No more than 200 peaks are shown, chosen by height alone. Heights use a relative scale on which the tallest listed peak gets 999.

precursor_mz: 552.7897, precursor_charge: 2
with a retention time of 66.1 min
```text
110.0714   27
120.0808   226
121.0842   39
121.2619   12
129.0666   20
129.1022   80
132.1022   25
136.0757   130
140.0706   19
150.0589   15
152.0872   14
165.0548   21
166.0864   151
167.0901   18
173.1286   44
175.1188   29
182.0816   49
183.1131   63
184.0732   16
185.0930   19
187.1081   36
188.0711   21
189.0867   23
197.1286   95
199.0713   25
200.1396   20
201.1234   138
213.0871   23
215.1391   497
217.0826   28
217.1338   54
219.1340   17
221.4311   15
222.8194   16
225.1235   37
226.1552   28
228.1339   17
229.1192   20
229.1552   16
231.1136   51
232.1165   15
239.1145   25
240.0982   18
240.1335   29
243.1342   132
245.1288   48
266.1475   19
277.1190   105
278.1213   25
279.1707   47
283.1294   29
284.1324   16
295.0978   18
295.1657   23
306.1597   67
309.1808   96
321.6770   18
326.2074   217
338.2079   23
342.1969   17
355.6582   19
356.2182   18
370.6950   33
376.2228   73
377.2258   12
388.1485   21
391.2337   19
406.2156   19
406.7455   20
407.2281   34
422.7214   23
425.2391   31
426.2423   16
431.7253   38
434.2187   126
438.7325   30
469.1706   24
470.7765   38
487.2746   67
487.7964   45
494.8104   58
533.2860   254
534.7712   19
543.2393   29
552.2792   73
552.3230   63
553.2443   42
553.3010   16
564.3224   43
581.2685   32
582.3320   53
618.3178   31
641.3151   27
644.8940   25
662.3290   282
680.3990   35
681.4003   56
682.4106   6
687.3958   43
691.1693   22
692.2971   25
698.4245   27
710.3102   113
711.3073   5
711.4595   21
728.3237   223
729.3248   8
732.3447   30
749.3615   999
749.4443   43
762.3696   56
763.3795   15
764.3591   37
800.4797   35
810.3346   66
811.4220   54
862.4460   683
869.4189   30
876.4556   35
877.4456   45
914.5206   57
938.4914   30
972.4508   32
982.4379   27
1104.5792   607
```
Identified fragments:
150.0589 → y1
173.1286 → int IS-CO
183.1131 → int IS-H2O
189.0867 → int SE-CO
199.0713 → int SE-H2O
200.1396 → int VQ-CO
201.1234 → int IS
215.1391 → a2
217.0826 → int SE
225.1235 → b2-H2O
228.1339 → int VQ
229.1192 → int EV
243.1342 → b2
306.1597 → y2
338.2079 → b3-H2O
356.2182 → b3
422.7214 → y7-H2O(2+)
425.2391 → b4-H2O
426.2423 → b4-H2O+i
431.7253 → y7(2+)
434.2187 → y3
533.2860 → y4
662.3290 → y5
749.3615 → y6
862.4460 → y7
938.4914 → b8-NH3
1104.5792 → precursor
Rank 1: EIISEVQRM (confidence 0.99)
Mods: none; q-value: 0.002; Measured neutral mass: 1103.565 Da; Order not fixed by the main ion series: E1-I2

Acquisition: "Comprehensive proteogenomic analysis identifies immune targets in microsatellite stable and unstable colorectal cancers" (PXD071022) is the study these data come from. Source organism: Homo sapiens. Conditions of this sample: material: primary tumor tissue (colon); clinical group: colorectal adenocarcinoma; extract: HLA class I peptides (W6/32 immunoprecipitation). A protease was not used on the sample before the peptides were measured. Acquisition was done on Orbitrap Ascend.